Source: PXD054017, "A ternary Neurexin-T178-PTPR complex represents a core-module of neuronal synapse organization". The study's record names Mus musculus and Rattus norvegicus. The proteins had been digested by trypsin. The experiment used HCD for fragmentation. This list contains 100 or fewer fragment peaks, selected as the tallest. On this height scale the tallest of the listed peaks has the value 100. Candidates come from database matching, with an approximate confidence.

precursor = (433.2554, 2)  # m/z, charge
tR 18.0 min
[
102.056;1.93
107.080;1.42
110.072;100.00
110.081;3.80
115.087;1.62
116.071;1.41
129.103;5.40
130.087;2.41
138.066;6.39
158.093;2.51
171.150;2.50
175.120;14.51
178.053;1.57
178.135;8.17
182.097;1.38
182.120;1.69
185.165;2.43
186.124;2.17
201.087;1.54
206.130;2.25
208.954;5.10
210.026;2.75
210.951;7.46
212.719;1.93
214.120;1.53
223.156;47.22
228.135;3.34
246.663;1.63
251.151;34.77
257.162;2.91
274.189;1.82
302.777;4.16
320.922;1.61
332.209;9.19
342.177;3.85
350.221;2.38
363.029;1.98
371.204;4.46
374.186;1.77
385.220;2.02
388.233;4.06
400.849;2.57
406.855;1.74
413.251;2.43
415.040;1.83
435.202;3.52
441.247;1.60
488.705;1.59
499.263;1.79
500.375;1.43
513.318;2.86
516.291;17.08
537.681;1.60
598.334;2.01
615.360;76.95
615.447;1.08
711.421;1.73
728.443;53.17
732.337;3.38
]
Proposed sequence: HLVQNVR (near certain, 99%)
PTMs: none; Formula: C37H64N14O10; Precursor mass error: +3.8 ppm
Peak labels:
y1+: 175.120
y2+: 274.189
y3+: 388.233
y4+: 516.291
y5+: 615.360
y6+: 728.443
b2+: 251.151
b3+: 350.221
y1-NH3+: 158.093
y2-NH3+: 257.162
y3-NH3+: 371.204
y4-NH3+: 499.263
y5-NH3+: 598.334
y6-NH3+: 711.421
b3-H2O+: 332.209
a2+: 223.156
internal NV-CO: 186.124
internal NV: 214.120
internal VQ: 228.135
internal VQN: 342.177
internal VQNV: 441.247
imm(H): 110.072